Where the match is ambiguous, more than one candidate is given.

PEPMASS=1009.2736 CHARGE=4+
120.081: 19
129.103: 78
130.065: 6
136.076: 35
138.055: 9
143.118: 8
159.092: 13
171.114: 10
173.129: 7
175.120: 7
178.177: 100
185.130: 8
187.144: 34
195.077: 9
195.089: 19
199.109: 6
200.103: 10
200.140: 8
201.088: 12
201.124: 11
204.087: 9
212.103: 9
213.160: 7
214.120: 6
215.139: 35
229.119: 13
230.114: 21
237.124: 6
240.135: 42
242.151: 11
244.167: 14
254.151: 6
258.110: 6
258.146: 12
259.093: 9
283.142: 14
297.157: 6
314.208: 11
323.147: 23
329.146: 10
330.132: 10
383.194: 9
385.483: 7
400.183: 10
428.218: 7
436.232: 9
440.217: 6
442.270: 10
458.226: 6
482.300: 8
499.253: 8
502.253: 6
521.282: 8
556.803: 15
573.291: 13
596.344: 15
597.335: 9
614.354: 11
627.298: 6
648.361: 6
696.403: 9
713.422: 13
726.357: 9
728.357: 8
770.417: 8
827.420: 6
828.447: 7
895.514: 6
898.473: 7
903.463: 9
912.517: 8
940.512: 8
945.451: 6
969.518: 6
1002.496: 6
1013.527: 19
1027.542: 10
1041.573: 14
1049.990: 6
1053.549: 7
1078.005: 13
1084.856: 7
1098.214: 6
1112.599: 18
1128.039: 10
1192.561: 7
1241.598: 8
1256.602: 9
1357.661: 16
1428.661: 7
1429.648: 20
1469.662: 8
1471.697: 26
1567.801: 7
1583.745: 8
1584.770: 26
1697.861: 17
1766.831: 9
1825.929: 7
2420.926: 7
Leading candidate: TLVNSVVAQEAVTQIVEVGTMVTHVGDENGQAAIAEEKP
ID confidence: 90%
Monoisotopic mass: 4033.0314 Da | Error: +8.4 ppm | Matched intensity: 20% | Precursor neutral mass: 4033.065 Da | Stretches of unproven order: T1-L2, N4-V6, A8-Q9, V12-V25, G26-D27, E28-N29, G30-Q31, A32-I34, K38-P39
Peak identities: 187.144 a2, 215.139 b2, 244.167 y2, 314.208 b3, 502.253 y4, 573.291 y5, 596.344 b6-H2O, 597.335 b6-NH3, 614.354 b6, 696.403 b7-NH3, 713.422 b7, 828.447 y8, 912.517 b9, 1013.527 y10, 1041.573 b10, 1112.599 b11, 1256.602 y12, 1428.661 y14

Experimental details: Protease used: trypsin. These are HCD spectra acquired on Orbitrap Fusion Lumos.